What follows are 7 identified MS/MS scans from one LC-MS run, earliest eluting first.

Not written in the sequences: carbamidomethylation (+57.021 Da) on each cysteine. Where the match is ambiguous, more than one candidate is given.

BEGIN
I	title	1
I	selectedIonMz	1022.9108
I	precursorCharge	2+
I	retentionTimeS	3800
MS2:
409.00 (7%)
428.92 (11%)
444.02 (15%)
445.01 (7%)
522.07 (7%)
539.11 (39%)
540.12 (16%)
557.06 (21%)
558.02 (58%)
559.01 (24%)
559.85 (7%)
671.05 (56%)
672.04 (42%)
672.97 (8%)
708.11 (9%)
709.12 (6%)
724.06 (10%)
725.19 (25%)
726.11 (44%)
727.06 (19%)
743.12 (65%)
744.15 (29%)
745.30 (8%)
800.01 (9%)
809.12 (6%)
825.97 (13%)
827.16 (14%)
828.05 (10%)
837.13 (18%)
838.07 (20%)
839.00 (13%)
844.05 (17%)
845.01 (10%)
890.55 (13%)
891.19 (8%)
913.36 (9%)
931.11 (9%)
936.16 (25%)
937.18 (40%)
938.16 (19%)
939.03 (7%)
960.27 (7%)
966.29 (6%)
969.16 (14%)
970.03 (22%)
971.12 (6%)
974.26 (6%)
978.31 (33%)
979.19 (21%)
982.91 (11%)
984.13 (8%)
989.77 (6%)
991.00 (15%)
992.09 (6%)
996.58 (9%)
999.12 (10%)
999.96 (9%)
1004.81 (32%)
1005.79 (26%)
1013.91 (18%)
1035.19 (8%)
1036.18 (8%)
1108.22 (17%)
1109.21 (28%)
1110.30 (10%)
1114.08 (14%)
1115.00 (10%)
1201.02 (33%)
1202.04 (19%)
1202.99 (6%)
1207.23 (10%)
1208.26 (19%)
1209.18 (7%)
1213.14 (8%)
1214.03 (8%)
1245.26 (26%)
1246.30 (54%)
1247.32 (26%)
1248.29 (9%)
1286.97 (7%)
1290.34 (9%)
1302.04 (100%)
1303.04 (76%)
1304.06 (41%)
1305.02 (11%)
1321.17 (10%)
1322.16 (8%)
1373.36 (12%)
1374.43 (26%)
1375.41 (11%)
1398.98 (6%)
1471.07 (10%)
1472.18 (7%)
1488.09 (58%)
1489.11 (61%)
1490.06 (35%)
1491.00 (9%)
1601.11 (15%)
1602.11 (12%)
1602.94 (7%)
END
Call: DNLTLWTSDM[+15.9949]QDQM[+15.9949]DEA
Assignment confidence: good, 90%
Molecular formula: C82H125N21O36S2
Bonds covered: 7 of 16
What each peak is: 724.06 = y6; 999.12 = y8; 1114.08 = y9; 1201.02 = y10; 1302.04 = y11; 1488.09 = y12; 1601.11 = y13; 444.02 = b4; 557.06 = b5; 743.12 = b6; 844.05 = b7; 931.11 = b8; 1321.17 = b11; 539.11 = b5-H2O; 725.19 = b6-H2O; 726.11 = b6-NH3; 825.97 = b7-H2O; 827.16 = b7-NH3; 1013.91 = precursor-H2O²⁺; 540.12 = b5-H2O 13C; 727.06 = b6-NH3 13C; 744.15 = b6 13C; 828.05 = b7-NH3 13C; 845.01 = b7 13C; 1115.00 = y9 13C; 1202.04 = y10 13C; 1303.04 = y11 13C; 1322.16 = b11 13C; 1489.11 = y12 13C; 1602.11 = y13 13C

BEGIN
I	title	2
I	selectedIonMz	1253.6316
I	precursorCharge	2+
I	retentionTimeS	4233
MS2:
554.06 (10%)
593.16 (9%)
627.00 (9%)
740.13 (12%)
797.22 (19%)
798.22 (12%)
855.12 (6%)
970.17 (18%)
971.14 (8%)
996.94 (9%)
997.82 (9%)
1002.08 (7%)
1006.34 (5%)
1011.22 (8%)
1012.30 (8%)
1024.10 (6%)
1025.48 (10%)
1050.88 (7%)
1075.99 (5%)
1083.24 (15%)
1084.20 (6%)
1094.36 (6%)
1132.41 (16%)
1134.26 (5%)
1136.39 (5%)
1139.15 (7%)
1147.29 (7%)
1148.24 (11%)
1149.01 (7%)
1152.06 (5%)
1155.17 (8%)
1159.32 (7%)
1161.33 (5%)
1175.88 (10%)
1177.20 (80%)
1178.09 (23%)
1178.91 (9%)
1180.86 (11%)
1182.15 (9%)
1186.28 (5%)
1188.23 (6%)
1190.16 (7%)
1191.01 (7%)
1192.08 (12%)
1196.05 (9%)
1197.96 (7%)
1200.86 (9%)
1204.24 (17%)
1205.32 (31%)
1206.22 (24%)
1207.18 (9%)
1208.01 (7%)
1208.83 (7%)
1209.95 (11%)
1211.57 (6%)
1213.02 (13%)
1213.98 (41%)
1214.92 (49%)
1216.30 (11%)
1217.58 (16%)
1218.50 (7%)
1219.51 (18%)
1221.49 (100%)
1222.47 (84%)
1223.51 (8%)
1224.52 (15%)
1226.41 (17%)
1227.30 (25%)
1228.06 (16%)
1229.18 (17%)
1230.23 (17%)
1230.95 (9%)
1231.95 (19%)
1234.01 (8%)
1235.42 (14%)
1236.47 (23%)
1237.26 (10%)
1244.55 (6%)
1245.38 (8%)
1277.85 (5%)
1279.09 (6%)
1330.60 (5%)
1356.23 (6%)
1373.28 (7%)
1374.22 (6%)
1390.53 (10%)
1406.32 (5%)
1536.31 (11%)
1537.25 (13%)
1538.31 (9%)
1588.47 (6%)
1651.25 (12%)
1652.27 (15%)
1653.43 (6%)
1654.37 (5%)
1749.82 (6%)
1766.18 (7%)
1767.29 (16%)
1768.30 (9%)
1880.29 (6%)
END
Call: VIEGDLLDDYQSM[+15.9949]TIGFHVIPK
Assignment confidence: firm, 99%
Molecular formula: C113H176N26O36S
Bonds covered: 3 of 21
What each peak is: 1537.25 = y13; 1652.27 = y14; 1880.29 = y16; 1234.01 = a11; 1767.29 = y15 or b16; 1538.31 = y13 13C; 1653.43 = y14 13C

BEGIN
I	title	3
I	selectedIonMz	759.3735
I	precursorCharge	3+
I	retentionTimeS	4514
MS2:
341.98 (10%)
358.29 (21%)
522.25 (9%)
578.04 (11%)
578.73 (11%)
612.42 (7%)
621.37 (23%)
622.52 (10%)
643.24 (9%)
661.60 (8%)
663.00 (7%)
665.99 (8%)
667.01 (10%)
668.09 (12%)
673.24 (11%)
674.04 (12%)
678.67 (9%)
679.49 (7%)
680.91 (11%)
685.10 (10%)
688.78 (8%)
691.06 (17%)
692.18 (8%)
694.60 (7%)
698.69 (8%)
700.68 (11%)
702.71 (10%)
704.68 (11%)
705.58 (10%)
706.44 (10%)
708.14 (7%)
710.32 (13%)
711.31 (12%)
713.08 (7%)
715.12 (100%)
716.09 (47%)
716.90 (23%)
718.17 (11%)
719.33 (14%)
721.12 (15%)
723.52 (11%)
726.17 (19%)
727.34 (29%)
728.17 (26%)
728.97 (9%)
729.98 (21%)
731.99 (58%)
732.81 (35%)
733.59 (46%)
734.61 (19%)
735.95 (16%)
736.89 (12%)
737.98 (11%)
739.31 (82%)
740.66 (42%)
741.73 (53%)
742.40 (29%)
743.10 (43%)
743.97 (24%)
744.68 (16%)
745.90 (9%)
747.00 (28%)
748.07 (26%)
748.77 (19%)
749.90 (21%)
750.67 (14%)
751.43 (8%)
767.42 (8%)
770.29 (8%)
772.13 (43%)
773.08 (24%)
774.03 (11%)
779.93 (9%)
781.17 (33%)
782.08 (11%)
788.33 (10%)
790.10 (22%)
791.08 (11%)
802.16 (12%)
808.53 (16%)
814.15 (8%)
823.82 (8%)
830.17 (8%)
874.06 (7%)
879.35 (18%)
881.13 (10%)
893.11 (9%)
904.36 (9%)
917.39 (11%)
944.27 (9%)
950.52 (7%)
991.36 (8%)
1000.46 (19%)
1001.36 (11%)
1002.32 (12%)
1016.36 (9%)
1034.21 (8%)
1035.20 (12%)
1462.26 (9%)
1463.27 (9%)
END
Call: IYPLDAVFDSPEDVPEDVQK
Assignment confidence: good, 90%
Molecular formula: C103H154N22O36
Bonds covered: 5 of 19
What each peak is: 715.12 = y6; 358.29 = y6²⁺; 1000.46 = y18²⁺; 673.24 = b6; 731.99 = b13²⁺; 781.17 = b14²⁺; 830.17 = b15²⁺; 991.36 = y18-H2O²⁺; 772.13 = b7 or b14-H2O²⁺; 716.09 = y6 13C

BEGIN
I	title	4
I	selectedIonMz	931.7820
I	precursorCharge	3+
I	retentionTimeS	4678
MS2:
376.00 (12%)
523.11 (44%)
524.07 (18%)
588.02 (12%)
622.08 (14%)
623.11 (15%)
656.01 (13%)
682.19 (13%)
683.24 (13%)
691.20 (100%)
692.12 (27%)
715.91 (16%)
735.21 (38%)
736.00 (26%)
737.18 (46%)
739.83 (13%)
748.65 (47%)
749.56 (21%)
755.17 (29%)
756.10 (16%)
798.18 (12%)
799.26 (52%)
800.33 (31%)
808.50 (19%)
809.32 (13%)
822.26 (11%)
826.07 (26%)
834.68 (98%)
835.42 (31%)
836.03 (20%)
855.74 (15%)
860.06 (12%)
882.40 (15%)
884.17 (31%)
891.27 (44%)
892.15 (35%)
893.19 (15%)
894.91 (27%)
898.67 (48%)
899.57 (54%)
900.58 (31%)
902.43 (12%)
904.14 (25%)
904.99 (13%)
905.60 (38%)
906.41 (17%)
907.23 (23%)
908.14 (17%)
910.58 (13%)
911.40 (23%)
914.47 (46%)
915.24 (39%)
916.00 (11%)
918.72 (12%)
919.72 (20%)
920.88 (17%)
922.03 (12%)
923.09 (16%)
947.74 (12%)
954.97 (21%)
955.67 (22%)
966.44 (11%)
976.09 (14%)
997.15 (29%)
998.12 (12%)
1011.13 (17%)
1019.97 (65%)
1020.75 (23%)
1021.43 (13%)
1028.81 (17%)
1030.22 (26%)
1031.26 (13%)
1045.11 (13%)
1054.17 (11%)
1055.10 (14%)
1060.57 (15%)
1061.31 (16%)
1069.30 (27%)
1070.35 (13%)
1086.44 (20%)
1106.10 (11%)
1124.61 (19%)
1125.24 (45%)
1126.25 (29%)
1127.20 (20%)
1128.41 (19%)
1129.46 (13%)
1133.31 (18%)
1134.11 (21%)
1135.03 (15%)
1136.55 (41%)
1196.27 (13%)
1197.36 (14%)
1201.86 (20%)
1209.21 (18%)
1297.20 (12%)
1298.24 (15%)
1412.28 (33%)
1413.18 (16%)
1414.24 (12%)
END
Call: ELDGIQVELQATDPTEM[+15.9949]GLDVFNSR
Assignment confidence: firm, 99%
Molecular formula: C118H189N31O45S
Bonds covered: 15 of 24
What each peak is: 376.00 = y3; 523.11 = y4; 622.08 = y5; 737.18 = y6; 907.23 = y8; 1054.17 = y9; 691.20 = y12²⁺; 748.65 = y13²⁺; 799.26 = y14²⁺; 834.68 = y15²⁺; 898.67 = y16²⁺; 1019.97 = y18²⁺; 1069.30 = y19²⁺; 1133.31 = y20²⁺; 656.01 = b6; 884.17 = b8; 997.15 = b9; 1125.24 = b10; 1196.27 = b11; 1412.28 = b13; 1028.81 = b19²⁺; 1086.44 = b20²⁺; 755.17 = b7 or b14²⁺; 524.07 = y4 13C; 908.14 = y8 13C; 998.12 = b9 13C; 1126.25 = b10 13C; 1413.18 = b13 13C

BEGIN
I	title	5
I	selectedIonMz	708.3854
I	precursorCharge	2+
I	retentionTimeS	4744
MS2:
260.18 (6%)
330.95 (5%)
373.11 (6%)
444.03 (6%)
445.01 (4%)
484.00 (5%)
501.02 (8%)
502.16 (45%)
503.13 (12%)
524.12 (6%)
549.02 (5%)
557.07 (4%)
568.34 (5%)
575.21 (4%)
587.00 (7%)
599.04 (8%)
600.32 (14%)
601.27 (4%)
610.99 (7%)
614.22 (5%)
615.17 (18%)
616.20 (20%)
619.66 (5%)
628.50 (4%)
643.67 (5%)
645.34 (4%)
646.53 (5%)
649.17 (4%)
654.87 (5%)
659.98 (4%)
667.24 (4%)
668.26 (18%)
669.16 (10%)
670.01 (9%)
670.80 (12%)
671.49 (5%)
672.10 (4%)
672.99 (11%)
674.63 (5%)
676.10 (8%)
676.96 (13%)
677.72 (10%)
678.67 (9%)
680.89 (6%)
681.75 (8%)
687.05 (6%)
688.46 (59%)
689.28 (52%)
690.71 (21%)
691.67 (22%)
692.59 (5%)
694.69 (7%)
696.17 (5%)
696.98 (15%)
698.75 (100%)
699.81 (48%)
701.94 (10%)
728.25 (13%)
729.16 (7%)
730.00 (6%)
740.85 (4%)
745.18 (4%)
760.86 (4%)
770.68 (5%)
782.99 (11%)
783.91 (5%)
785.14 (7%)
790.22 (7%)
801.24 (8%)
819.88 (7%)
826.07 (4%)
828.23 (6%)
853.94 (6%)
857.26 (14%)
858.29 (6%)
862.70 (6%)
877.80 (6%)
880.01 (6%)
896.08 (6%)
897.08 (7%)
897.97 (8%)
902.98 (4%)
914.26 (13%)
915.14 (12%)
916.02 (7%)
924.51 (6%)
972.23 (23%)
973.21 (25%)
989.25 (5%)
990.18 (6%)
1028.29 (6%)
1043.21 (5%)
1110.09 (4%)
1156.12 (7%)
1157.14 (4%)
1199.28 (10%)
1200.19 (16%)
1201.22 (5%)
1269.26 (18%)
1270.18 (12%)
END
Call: SENLDEILEIIK
Assignment confidence: firm, 99%
Molecular formula: C62H106N14O23
Bonds covered: 10 of 11
What each peak is: 260.18 = y2; 373.11 = y3; 502.16 = y4; 615.17 = y5; 728.25 = y6; 857.26 = y7; 972.23 = y8; 1199.28 = y10; 600.32 = y10²⁺; 330.95 = b3; 444.03 = b4; 801.24 = b7; 914.26 = b8; 1043.21 = b9; 1269.26 = b11; 782.99 = b7-H2O; 503.13 = y4 13C; 729.16 = y6 13C; 783.91 = b7-H2O 13C; 858.29 = y7 13C; 1270.18 = b11 13C

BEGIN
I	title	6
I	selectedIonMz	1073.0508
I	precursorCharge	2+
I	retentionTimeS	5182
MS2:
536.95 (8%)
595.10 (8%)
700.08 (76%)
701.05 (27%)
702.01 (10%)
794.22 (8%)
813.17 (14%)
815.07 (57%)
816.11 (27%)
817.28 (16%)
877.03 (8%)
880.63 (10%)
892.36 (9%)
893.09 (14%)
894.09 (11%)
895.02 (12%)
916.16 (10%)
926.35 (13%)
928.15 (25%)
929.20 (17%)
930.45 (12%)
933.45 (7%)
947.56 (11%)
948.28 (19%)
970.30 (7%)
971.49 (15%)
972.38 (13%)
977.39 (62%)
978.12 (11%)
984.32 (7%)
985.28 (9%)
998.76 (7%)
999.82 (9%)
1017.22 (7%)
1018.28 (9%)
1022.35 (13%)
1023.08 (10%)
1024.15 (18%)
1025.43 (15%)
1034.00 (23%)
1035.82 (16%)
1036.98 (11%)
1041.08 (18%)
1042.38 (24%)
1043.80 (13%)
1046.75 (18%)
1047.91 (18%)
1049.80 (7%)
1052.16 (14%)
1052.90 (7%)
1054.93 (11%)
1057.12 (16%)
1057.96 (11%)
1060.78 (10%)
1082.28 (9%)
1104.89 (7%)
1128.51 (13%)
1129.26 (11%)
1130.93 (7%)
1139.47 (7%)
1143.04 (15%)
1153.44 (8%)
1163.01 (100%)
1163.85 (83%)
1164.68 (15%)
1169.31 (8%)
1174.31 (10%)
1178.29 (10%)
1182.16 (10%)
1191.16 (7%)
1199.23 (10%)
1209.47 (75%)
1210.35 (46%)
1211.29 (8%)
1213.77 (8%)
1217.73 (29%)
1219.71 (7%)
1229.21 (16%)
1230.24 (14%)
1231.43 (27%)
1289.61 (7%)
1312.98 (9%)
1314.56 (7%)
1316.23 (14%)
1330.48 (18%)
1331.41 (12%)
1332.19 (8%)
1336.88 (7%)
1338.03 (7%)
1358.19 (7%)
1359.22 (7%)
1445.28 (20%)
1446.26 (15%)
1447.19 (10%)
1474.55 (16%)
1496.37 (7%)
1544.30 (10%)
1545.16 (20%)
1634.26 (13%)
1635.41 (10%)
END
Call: GM[+15.9949]IGLLWETSLLDPEEGIR
Assignment confidence: firm, 99%
Molecular formula: C95H153N23O31S
Bonds covered: 7 of 18
What each peak is: 700.08 = y6; 815.07 = y7; 928.15 = y8; 1041.08 = y9; 1229.21 = y11; 1544.30 = y13; 916.16 = b8; 1017.22 = b9; 1330.48 = b12; 1445.28 = b13; 1199.23 = b11-H2O; 701.05 = y6 13C; 816.11 = y7 13C; 929.20 = y8 13C; 1230.24 = y11 13C; 1331.41 = b12 13C; 1446.26 = b13 13C

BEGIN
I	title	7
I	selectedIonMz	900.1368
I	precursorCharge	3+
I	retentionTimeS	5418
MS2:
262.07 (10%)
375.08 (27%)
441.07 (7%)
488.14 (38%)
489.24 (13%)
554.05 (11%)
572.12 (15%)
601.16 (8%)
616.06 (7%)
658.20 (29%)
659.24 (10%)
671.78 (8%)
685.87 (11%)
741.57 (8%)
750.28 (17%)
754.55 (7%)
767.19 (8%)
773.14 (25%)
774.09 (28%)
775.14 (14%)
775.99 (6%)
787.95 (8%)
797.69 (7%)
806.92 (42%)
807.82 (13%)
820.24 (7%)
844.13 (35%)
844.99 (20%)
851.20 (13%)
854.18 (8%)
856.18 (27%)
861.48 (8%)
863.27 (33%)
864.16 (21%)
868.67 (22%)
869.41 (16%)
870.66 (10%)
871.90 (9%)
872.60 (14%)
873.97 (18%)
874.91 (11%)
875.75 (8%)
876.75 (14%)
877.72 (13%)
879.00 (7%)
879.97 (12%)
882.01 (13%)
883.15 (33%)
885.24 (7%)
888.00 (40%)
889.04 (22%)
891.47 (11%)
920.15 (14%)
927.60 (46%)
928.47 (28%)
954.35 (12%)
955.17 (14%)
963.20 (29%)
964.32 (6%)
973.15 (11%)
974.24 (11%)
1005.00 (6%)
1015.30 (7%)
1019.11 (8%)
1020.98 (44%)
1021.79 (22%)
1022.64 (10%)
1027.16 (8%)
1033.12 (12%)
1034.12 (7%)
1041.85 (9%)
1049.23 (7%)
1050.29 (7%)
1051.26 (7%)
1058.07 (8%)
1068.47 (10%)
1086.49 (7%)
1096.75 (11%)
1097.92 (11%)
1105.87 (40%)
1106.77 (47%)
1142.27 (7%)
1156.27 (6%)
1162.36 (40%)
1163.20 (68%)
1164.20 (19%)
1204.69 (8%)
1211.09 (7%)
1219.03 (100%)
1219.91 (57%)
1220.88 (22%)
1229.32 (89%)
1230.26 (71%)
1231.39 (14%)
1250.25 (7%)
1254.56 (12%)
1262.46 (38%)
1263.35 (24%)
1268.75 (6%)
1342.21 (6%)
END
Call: IENTEGLTHFDEILLEADGIILSR
Assignment confidence: firm, 99%
Molecular formula: C119H192N30O41
Bonds covered: 13 of 23
What each peak is: 262.07 = y2; 375.08 = y3; 488.14 = y4; 601.16 = y5; 658.20 = y6; 773.14 = y7; 844.13 = y8; 1086.49 = y10; 685.87 = y18³⁺; 1142.27 = b10; 750.28 = b13²⁺; 806.92 = b14²⁺; 863.27 = b15²⁺; 927.60 = b16²⁺; 963.20 = b17²⁺; 1020.98 = b18²⁺; 1049.23 = b19²⁺; 1105.87 = b20²⁺; 1162.36 = b21²⁺; 1219.03 = b22²⁺; 1262.46 = b23²⁺; 441.07 = b4-NH3; 797.69 = b14-H2O²⁺; 954.35 = b17-H2O²⁺; 616.06 = a6; 489.24 = y4 13C; 659.24 = y6 13C; 844.99 = y8 13C

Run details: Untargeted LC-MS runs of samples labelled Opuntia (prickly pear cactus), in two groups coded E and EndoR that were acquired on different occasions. Proteins were subjected to digestion with trypsin. Fragmentation type: CID. Fragment m/z values are accurate only to about 0.5.